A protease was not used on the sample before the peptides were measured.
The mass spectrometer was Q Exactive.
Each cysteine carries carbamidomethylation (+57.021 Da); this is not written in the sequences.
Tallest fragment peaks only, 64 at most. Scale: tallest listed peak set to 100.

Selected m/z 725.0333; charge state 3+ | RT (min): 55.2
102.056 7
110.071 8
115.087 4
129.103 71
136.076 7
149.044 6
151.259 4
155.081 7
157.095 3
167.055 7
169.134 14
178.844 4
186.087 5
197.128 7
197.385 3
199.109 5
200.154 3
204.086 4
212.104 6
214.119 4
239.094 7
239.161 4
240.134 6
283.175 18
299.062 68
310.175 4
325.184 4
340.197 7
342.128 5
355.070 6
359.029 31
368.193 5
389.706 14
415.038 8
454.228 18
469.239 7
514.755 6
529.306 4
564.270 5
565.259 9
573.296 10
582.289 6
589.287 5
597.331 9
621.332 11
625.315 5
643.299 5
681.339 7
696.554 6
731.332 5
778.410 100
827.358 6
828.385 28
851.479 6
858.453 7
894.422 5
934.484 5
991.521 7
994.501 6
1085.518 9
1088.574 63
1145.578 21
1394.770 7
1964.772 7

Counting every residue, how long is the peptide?
It has 23 residues.

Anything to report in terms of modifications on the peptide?
No modification to report.

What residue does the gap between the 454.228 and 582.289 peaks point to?
For a gap of 128.061, the match is glutamine (Q), with residue mass 128.059.

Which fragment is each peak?
ion	m/z
y2 +KY	310.175
y3 2+ +S	199.109
y4 +G	454.228
y5 +Q	582.289
y7 +PV	778.410
y7 2+	389.706
y9 +GV	934.484
y10 +G	991.521
y11 +P	1088.574
y12 +G	1145.578
y12 2+	573.296
b7	643.299
b9 +AN	828.385
b11 2+ +VT	514.755
b12 +G	1085.518
y5-H2O	564.270
y5-NH3	565.259
int GV-CO	129.103
int GP	155.081
int GV	157.095
int VP-CO	169.134
int AN	186.087
int VP	197.128
int GPG	212.104
int NV	214.119
int PVQ	325.184
int PVQGS	469.239
int PVQGSK	597.331
immonium E	102.056
immonium Y	136.076

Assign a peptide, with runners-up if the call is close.
GEKGAEAANVTGPGGVPVQGSKY
Reliability: near certain